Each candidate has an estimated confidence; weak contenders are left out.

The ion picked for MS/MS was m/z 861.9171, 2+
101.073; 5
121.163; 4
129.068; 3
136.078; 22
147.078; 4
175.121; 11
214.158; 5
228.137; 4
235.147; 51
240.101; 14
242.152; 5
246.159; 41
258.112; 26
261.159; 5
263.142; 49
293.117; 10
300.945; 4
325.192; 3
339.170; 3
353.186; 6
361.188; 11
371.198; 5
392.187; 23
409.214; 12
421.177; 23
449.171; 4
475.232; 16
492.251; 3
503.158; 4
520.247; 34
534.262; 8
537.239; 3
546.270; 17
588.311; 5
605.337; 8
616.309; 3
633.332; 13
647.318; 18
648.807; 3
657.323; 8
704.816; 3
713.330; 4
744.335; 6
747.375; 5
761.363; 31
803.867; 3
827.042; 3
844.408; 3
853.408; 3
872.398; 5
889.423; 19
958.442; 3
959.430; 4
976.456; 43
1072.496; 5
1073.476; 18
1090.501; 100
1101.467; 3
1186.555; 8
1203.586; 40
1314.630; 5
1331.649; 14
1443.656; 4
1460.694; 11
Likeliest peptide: VYEQINSQNTANDAR 99%
Elemental formula: C70H111N23O28; Calculated mass: 1721.7969 Da; Bonds covered: 13 of 14; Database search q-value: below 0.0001; Observed mass: 1721.820 Da; Stretches of unproven order: V1-Y2
Explained peaks: {"101.07": "Q immonium", "136.08": "Y immonium", "175.12": "y_1", "214.16": "QI-CO internal", "228.14": "IN internal", "235.15": "a_2", "240.10": "EQ-H2O internal", "242.15": "QI internal", "246.16": "y_2", "258.11": "EQ internal", "263.14": "b_2", "293.12": "YE internal", "353.19": "EQI-H2O internal", "361.19": "y_3", "371.20": "EQI internal", "392.19": "b_3", "421.18": "YEQ internal", "475.23": "y_4", "492.25": "a_4", "520.25": "b_4", "534.26": "YEQI internal", "537.24": "y_10-NH3²⁺", "546.27": "y_5", "605.34": "a_5", "616.31": "b_5-NH3", "633.33": "b_5", "647.32": "y_6", "657.32": "y_12-H2O²⁺", "744.34": "y_7-NH3", "747.38": "b_6", "761.36": "y_7", "803.87": "y_14-NH3²⁺", "853.41": "prec-NH3²⁺", "872.40": "y_8-NH3", "889.42": "y_8", "958.44": "y_9-H2O", "959.43": "y_9-NH3", "976.46": "y_9", "1072.50": "y_10-H2O", "1073.48": "y_10-NH3", "1090.50": "y_10", "1186.56": "y_11-NH3", "1203.59": "y_11", "1314.63": "y_12-NH3", "1331.65": "y_12", "1443.66": "y_13-NH3", "1460.69": "y_13"}

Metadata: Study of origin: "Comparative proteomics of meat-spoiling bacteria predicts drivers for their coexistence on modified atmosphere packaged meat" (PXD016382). Sample conditions: material: bacterial cells; medium: meat simulation medium; time: exponential growth phase. Proteolytic enzyme: trypsin. Fragmentation was carried out by HCD, with Q Exactive HF-X as the instrument.